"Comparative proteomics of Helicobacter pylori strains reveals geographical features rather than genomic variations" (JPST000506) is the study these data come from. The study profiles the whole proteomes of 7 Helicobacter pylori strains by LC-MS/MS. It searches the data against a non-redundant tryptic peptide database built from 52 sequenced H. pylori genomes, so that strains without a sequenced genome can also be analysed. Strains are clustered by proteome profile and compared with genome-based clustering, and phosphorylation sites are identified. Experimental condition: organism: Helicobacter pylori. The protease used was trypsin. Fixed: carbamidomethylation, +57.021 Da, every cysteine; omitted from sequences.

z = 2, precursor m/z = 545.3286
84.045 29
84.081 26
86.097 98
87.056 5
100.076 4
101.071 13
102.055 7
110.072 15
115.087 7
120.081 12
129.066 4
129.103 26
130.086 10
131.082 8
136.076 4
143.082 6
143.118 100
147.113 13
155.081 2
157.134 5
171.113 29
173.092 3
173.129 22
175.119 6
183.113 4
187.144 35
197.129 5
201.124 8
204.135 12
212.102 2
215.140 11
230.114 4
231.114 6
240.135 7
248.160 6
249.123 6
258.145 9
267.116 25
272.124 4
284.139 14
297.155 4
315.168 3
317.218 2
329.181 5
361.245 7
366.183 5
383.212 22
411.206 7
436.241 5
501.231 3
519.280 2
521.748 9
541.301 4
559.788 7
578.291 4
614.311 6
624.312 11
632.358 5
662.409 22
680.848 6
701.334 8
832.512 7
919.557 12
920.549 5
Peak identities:
m/z 147.113: y1 +K
m/z 248.160: y2 +T
m/z 361.245: y3 +I
m/z 662.409: y6 +STI
m/z 832.512: y8 +GI
m/z 919.557: y9 +S
m/z 171.113: b2 +AV
m/z 258.145: b3 +S
m/z 315.168: b4 +G
m/z 129.103: y1-H2O
m/z 130.086: y1-NH3
m/z 240.135: b3-H2O
m/z 297.155: b4-H2O
m/z 143.118: a2
m/z 173.129: int(IS-CO)
m/z 183.113: int(IS-H2O)
m/z 187.144: int(TI-CO)
m/z 197.129: int(TI-H2O)
m/z 201.124: int(IS)
m/z 215.140: int(TI)
m/z 84.081: imm(K-NH3)
m/z 86.097: imm(L/I)
Likeliest peptide: AVSGISTIITK
Assignment confidence: 99%
Mods: none
Precursor error: -1.4 ppm
Explained intensity: 59%
Protein: Cell division protein FtsZ (ftsZ, P56097)
Protein positions: 210-220
Observed mass: 1088.643 Da